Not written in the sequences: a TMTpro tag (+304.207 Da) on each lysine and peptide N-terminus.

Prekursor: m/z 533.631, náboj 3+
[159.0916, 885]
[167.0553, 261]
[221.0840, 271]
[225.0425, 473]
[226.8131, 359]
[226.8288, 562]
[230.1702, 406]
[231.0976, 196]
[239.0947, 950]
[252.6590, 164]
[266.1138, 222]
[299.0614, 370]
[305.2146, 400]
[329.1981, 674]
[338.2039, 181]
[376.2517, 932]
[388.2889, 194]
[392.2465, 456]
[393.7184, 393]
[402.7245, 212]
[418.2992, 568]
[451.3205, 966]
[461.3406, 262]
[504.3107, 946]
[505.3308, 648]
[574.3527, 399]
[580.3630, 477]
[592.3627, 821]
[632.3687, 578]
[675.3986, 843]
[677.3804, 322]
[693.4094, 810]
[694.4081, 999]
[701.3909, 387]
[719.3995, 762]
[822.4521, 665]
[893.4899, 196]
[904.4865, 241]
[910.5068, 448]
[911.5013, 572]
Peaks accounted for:
451.32 → y1 +K
580.36 → y2 +E
694.41 → y3 +N
376.25 → b1 +A
504.31 → b2 +Q
632.37 → b3 +Q
719.40 → b4 +S
677.38 → y3-17
701.39 → b4-18
159.09 → imm W
305.21 → tag ion
Assignment: AQQSWNEK
Estimated confidence: 99%
Share of listed intensity explained: 37%
Order not shown by the fragments: none

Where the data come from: Proteins were subjected to digestion with trypsin. The spectra were recorded on Orbitrap Fusion Lumos.